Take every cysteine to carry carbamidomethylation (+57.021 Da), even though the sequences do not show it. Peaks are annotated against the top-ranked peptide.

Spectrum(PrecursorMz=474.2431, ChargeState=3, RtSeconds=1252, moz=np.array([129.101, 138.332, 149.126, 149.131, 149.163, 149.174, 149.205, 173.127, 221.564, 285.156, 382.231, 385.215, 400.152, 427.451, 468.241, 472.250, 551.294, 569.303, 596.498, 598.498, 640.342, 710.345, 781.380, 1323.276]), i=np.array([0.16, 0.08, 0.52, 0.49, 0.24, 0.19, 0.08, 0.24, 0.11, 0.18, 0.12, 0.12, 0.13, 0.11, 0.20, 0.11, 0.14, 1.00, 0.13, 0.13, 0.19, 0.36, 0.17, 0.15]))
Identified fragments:
y1-H2O: 129.101
y5^2: 285.156
y3: 385.215
b4: 468.241
y4: 472.250
y5-H2O: 551.294
y5: 569.303
y6: 640.342
b6: 710.345
b7: 781.380
Sequence: (-17.03)-QKVEQNAAPSHTK
Probability correct: 0.99
Modified residues: cyclisation to pyroglutamate on the N-terminus | Formula: C60H97N19O21 | Share of listed intensity explained: 49% | Bonds covered: 6 of 12 | Protein: Small ribosomal subunit protein uS11m (MRPS11, P82912) | Location: 47-59

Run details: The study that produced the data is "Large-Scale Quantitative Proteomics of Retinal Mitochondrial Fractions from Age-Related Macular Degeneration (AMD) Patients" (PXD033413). The sample was sourced from Homo sapiens. Sample details: material: retinal pigment epithelium, organelle-enriched fraction; clinical group: no AMD (Minnesota Grading System stage 1). Protein digestion was performed with trypsin. Analysis was carried out on Orbitrap Fusion Lumos.